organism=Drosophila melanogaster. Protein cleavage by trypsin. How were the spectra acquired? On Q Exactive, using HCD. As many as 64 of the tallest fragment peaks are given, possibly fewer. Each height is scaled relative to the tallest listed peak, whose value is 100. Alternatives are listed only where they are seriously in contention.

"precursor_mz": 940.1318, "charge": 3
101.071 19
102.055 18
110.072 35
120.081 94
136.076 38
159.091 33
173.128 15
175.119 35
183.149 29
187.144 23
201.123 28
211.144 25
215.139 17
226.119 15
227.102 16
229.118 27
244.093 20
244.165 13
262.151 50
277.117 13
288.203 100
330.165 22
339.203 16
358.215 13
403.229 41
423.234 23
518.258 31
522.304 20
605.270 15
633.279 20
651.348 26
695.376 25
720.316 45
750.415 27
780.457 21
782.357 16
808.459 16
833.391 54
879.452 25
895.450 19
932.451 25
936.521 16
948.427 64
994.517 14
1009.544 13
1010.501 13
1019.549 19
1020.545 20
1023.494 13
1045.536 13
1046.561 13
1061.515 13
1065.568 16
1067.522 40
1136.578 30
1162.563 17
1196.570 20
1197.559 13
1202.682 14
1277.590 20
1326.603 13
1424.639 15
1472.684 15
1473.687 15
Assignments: y1+ 175.119, y3+ 423.234, y4+ 522.304, y5+ 651.348, y6+ 750.415, y7+ 879.452, y8+ 1010.501, y9+ 1067.522, y10+ 1196.570, y12+ 1472.684, b2+ 211.144, b8+ 895.450, b9+ 994.517, b11+ 1136.578, y14-NH3++ 833.391, a2+ 183.149, ETV internal 330.165, VAAP internal 339.203, PIF internal 358.215, immonium E 102.055, immonium F 120.081, y12+ iso1 1473.687
Rank 1: LPPEETVEVAAPIFEEGMEVEVFTR
Posterior probability: 99%
Other candidates: none in contention
PTMs: none
Molecular formula: C127H196N28O42S
Calculated monoisotopic mass: 2817.3783 Da
Precursor error: -1.7 ppm
Share of listed intensity explained: 37%
Backbone bonds with an ion: 14 of 24
Observed mass: 2817.374 Da
Order not fixed by the main ion series: L1-P2, P3-E8, P12-I13, F14-E15, F23-T24